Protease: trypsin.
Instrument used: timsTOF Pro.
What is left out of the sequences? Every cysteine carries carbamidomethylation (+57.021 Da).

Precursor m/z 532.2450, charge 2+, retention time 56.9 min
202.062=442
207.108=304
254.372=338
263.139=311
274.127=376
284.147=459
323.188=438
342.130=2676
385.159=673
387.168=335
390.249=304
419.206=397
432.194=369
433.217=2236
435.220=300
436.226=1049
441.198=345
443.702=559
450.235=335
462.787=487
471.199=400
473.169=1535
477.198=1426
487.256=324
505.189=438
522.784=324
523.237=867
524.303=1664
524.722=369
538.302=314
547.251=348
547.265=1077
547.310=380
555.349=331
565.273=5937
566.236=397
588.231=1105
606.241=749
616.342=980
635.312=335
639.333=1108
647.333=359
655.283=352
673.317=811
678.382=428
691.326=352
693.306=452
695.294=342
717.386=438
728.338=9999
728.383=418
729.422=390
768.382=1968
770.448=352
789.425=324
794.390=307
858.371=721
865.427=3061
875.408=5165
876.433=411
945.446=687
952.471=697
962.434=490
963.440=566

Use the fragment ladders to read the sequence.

The 2+ precursor ion, m/z 532.2450, has neutral mass 1062.475 Da.

y series, read from the C-terminus, beginning at water plus a proton (19.018):
y ion 436.226: +417.208 = a gap that this step does not resolve
y ion 565.273: +129.047 = E
y ion 728.338: +163.065 = Y
y ion 875.408: +147.070 = F
y ion 962.434: +87.026 = S
Mass difference, last y ion to MH+: 101.05 = T

Combined: TSFYE[417.208 Da]. These steps give only the mass of each gap.

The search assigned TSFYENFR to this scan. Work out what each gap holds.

NFR accounts for the 417.208 gap (calc. 417.212).
The whole peptide comes to 1062.477 Da, against 1062.475 measured.

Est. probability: 0.99
Peak identities:
728.338	y5
565.273	y4
875.408	y6
547.265	y4-H2O
436.226	y3
523.237	prec-H2O^2+
858.371	y6-NH3
963.440	y7 M+1
962.434	y7
419.206	y3-NH3